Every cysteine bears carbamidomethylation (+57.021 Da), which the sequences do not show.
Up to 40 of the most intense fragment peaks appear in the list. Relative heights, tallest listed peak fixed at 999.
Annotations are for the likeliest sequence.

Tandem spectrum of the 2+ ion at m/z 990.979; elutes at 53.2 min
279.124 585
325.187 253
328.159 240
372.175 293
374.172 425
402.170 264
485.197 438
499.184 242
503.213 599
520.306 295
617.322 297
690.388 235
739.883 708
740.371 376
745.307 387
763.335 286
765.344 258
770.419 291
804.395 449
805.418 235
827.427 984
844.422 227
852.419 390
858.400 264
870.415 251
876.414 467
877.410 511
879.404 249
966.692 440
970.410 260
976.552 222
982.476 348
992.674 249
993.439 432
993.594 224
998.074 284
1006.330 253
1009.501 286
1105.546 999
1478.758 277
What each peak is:
520.306  y4+
1105.546  y9+
1478.758  y12+
739.883  y12++
804.395  y13++
374.172  b3+
503.213  b4+
763.335  b6+
876.414  b7+
690.388  y6-H2O+
485.197  b4-H2O+
745.307  b6-H2O+
858.400  b7-H2O+
982.476  p-NH3++
877.410  b7+ M+1
Best candidate: ELMEPYIPHYTSLKPY (strong, 85%)
PTMs: none
Matched intensity: 45%
Bond coverage: 5 of 15
Termini: one end was not made by the enzyme

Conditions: Conditions of this sample: organism: Macaca fascicularis; material: sperm. The proteins underwent trypsin digestion. The spectra were recorded on timsTOF Pro.